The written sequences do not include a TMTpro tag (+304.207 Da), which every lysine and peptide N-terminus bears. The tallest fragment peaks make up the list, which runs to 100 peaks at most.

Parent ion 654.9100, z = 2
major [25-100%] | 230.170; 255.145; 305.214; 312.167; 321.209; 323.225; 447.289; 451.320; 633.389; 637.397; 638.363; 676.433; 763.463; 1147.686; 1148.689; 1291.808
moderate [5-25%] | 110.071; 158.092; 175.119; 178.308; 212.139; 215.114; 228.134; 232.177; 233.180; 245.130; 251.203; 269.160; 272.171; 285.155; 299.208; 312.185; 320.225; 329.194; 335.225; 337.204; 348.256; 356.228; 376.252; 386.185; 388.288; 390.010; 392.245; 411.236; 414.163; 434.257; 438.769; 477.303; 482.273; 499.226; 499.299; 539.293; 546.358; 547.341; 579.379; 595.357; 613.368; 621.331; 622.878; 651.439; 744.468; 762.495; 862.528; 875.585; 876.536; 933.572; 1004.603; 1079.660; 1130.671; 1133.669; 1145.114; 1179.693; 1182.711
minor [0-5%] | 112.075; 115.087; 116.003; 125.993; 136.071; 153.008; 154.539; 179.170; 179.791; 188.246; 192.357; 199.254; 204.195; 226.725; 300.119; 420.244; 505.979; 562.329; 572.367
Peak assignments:
451.320	y1 +K
579.379	y2 +Q
676.433	y3 +P
763.463	y4 +S
862.528	y5 +V
933.572	y6 +A
376.252	b1 +A
447.289	b2 +A
546.358	b3 +V
633.389	b4 +S
348.256	a1
305.214	tag ion
Top candidate: AAVSPQK, probability 0.99
Modified residues: only the fixed ones
Monoisotopic mass: 1307.8058 Da
Precursor mass error: -0.3 ppm
Share of listed intensity explained: 23%
Cleavages seen: 6 of 6
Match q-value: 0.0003
Observed mass: 1307.805 Da

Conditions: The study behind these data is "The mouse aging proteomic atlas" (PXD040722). The sample originates from Mus musculus. Sample conditions: strain: C57BL/6J; genotype: wild type; mixed in run: ages 6, 15, 24 and 30 months. Enzymatic digestion was performed using trypsin. The experiment used Orbitrap Fusion Lumos as its mass spectrometer.